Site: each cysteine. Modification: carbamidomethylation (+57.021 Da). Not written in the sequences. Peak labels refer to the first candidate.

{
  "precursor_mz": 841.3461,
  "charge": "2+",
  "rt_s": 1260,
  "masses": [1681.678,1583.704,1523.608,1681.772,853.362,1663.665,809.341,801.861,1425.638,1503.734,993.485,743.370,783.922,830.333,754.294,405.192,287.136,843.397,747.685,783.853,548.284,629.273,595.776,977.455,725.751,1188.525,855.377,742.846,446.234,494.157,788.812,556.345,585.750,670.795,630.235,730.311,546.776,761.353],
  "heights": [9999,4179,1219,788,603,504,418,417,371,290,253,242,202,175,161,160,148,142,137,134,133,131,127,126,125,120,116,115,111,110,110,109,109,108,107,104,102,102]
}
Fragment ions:
* 853.362 = y7
* 1188.525 = y10
* 1523.608 = y13
* 494.157 = b5
* 754.294 = b14++
* 993.485 = y9-H3PO4
* 585.750 = y10-H2O++
* 629.273 = y11-H3PO4++
* 1425.638 = y13-H3PO4
* 788.812 = y14-H2O++
* 809.341 = precursor-CH4SO++
* 1681.678 = precursor
Peptide matches:
1) SAPAS[+79.9663]PTHPGLM[+15.9949]S[+79.9663]PR (prob. 85%)
Mods: phosphorylation on S5, oxidation on M12 and phosphorylation on S13 | Chemical formula: C64H106N20O27P2S | Matched intensity: 60% | Backbone bonds with an ion: 4 of 14 | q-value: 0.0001 | From protein: Forkhead box protein K1 (FOXK1, P85037) | Organism: Homo sapiens

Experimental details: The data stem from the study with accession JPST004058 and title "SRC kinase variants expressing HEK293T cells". Sample species: Homo sapiens. Conditions of this sample: strain: HEK293T; material: cell lysate; extract: TiO2 phosphopeptide enrichment. For digestion, trypsin was used.